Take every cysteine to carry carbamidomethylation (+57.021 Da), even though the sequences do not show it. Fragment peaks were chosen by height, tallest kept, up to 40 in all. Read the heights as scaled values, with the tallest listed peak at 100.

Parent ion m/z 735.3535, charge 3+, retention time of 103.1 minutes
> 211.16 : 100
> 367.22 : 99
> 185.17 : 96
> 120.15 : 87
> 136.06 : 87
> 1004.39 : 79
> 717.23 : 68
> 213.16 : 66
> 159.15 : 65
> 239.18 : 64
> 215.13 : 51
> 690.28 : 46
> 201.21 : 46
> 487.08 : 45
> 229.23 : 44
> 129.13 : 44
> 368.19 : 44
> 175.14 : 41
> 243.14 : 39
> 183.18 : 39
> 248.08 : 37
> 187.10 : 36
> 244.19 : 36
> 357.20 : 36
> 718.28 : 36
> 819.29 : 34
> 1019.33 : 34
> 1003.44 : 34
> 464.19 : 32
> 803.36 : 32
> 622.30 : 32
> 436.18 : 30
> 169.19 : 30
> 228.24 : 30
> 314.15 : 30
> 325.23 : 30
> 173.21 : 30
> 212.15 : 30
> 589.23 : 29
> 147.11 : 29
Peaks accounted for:
mz,ion
129.13,y1-H2O
147.11,y1
159.15,Imm-W
248.08,y2
487.08,b4
690.28,y6
803.36,y7
Suggested sequence: M[+15.9949]EPLNENELEWLDDVLTK
Assignment confidence: fairly high
Modified residues: oxidation on M1
Theoretical neutral mass: 2203.0355 Da
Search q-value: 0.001
Observed mass: 2203.039 Da
Stretches of unproven order: M1-L4, N5-W11, D13-L16

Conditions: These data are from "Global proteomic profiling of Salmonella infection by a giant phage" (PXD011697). The sample derives from Salmonella phage SPN3US. The sample: material: cells; medium: M9CA medium with glucose. Peptides were generated by digestion with trypsin. Measured on Orbitrap Fusion Lumos. Low-resolution MS/MS; allow 0.5 m/z on fragment masses.